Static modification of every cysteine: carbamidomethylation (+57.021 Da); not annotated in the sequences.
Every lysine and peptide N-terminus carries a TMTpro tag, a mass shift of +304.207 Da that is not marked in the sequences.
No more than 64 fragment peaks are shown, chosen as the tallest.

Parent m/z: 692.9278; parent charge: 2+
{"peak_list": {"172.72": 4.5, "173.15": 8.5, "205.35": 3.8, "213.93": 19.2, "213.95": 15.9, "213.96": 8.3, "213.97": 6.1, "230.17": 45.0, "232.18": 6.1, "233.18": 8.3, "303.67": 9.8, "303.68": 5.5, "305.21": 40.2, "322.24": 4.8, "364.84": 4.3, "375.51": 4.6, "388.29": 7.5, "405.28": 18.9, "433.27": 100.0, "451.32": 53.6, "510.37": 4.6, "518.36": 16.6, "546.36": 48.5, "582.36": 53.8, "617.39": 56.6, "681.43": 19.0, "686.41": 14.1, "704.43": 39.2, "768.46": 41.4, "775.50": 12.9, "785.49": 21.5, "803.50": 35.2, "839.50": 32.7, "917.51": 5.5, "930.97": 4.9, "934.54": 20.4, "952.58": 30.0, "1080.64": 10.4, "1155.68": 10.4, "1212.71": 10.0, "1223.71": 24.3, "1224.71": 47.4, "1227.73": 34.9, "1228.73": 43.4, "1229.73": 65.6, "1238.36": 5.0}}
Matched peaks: 451.32 (y1) | 582.36 (y2) | 681.43 (y3) | 768.46 (y4) | 839.50 (y5) | 952.58 (y6) | 433.27 (b1) | 546.36 (b2) | 617.39 (b3) | 704.43 (b4) | 803.50 (b5) | 934.54 (b6) | 686.41 (b4-H2O) | 785.49 (b5-H2O) | 917.51 (b6-NH3) | 405.28 (a1) | 518.36 (a2) | 775.50 (a5) | 305.21 (intact tag)
Likeliest peptide: QIASVMK
Probability correct: 0.99
PTMs: only the fixed ones; Backbone bonds with an ion: 6 of 6; From protein: Aspartate aminotransferase, cytoplasmic (GOT1, P17174); Protein positions: 208-214; Species: Homo sapiens; Neutral mass: 1383.841 Da; Order taken from the database: none

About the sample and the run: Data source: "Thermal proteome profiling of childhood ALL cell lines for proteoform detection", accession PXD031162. The biological material was derived from Homo sapiens. Experimental condition: material: cells; health: childhood B cell precursor acute lymphoblastic leukemia; extract: soluble protein after heat treatment; fraction: 56. The proteins underwent trypsin digestion. MS2 spectra: HCD, acquired on Q Exactive HF.